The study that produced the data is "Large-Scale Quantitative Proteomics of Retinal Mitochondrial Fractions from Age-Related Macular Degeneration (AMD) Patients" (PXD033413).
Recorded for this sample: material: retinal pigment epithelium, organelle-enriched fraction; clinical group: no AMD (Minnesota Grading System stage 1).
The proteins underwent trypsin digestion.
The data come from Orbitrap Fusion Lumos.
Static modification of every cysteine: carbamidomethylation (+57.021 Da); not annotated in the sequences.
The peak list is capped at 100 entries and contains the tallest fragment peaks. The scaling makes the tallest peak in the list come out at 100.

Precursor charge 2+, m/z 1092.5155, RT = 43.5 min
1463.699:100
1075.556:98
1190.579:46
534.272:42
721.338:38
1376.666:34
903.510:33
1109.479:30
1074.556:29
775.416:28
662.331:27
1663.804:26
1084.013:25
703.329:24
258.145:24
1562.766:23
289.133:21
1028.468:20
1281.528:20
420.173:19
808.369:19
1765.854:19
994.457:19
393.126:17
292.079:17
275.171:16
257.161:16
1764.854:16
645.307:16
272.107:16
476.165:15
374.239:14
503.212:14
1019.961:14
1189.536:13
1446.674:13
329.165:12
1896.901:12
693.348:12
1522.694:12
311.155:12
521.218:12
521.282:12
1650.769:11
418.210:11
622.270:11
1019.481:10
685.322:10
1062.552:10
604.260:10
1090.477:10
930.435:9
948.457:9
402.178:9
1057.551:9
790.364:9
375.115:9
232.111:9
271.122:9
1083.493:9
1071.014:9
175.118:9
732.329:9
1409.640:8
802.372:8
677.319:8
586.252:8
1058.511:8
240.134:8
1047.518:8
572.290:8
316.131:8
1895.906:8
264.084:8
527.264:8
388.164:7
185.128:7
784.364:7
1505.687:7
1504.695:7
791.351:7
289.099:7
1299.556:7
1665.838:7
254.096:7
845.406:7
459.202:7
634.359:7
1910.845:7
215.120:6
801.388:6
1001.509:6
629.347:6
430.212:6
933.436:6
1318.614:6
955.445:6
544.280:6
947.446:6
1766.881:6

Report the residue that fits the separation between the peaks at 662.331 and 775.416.
The gap equals 113.085 and corresponds to leucine or isoleucine (L/I), which has a residue mass of 113.084.

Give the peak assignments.
257.161 y2-H2O, 258.145 y2-NH3, 264.084 internal CM-CO, 271.122 b2-H2O, 272.107 b2-NH3, 275.171 y2, 289.099 internal QC, 289.133 b2, 292.079 internal CM, 374.239 y3, 375.115 internal CMT-H2O, 388.164 internal QCV, 393.126 internal CMT, 402.178 internal LQC, 420.173 b3, 503.212 b4-H2O, 521.218 b4, 534.272 y4, 604.260 b5-H2O, 622.270 b5, 645.307 y5-NH3, 662.331 y5, 693.348 a6, 703.329 b6-H2O, 721.338 b6, 775.416 y6, 790.364 b7-H2O, 791.351 b7-NH3, 808.369 b7, 903.510 y7, 948.457 y16++, 955.445 b16++, 994.457 b8, 1001.509 y8-NH3, 1019.961 y17-NH3++, 1028.468 y17++, 1057.551 y9-H2O, 1075.556 y9, 1084.013 precursor-NH3++, 1109.479 b9, 1190.579 y10, 1281.528 b11, 1376.666 y11, 1409.640 b12, 1446.674 y12-NH3, 1463.699 y12, 1504.695 b13-H2O, 1505.687 b13-NH3, 1522.694 b13, 1562.766 y13, 1650.769 b14, 1663.804 y14, 1764.854 y15, 1765.854 y15 isotope, 1895.906 y16, 1896.901 y16 isotope

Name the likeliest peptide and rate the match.
1. KCMTTVSWDGDKLQCVQK [confident, 99%]

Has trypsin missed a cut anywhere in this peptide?
The chain stayed uncut after K1 and K12, which makes 2.

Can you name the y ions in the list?
y2, y3, y4, y5, y6, y7, y9, y10, y11, y12, y13, y14, y15, y16 and y17.